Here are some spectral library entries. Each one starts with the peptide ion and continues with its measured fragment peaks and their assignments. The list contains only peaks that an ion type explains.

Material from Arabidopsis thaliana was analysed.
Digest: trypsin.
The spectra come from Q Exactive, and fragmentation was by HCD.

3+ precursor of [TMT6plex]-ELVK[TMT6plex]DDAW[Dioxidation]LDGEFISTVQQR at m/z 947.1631
120.0801	130	imm. F
158.0924	47	y1-17
175.1179	198	y1
230.1688	380	whole tag
286.1494	53	y2-17
331.2162	73	a1
359.2101	190	b1
431.2336	62	y3
464.8163	42	b4^2+
472.2961	139	b2
522.3267	288	b5^2+
571.3635	101	b3
579.8390	999	b6^2+
615.3578	292	b7^2+
631.3543	66	y5
715.3897	140	b8-18^2+
718.3806	231	y6
724.3928	517	b8^2+
780.9343	90	b9^2+
829.4363	51	b10-18^2+
829.9515	59	b10-18^2+ iso1
831.4633	113	y7
838.4464	284	b10^2+
866.9609	51	b11^2+
931.4783	227	b12^2+
941.1609	78	precursor-18^3+
941.4951	182	precursor-17^3+
978.5316	196	y8
1005.0176	104	b13^2+
1089.5730	45	y9-18
1107.5800	48	y9
1158.6661	79	b6
1164.5963	486	y10
1229.7086	45	b7
1279.6227	218	y11
1392.7046	250	y12
1796.8513	47	y15
Est. probability: 90%

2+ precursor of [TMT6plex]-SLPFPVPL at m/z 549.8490
120.0826	56	imm. F
229.1577	999	y2
230.1703	66	whole tag
245.1322	53	int. PF
317.2070	132	b1
402.2958	78	a2
412.2815	44	b2-18
430.2925	441	b2
527.3497	47	b3
646.4293	193	a4
647.4214	55	a4 iso1
674.4164	719	b4
771.4769	48	b5
842.5457	102	a6
870.5463	47	b6
Est. probability: 99%

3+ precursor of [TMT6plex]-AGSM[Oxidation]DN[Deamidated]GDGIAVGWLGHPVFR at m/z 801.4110
110.0732	517	imm. H
120.0826	188	imm. F
159.0943	600	imm. W
169.1368	124	int. PV-28
175.1218	368	y1
197.1318	101	int. PV
230.1738	672	whole tag
244.1125	127	int. GW
445.2695	141	b3
501.2888	158	y4-17
518.3160	680	y4
592.3040	188	b4
643.3332	185	b5-64
655.3823	183	y5
707.3367	128	b5
712.3995	719	y6
758.3654	208	b6-64
822.3730	126	b6
825.4863	408	y7
879.3887	105	b7
930.4120	228	b8-64
987.4366	402	b9-64
994.4117	207	b8
1011.5735	201	y8
1051.4316	943	b9
1068.5933	999	y9
1100.5326	121	b10-64
1164.5396	135	b10
1167.6636	329	y10
1171.5649	130	b11-64
1235.5565	145	b11
1238.6976	442	y11
1373.6519	94	b13-18
Est. probability: 99%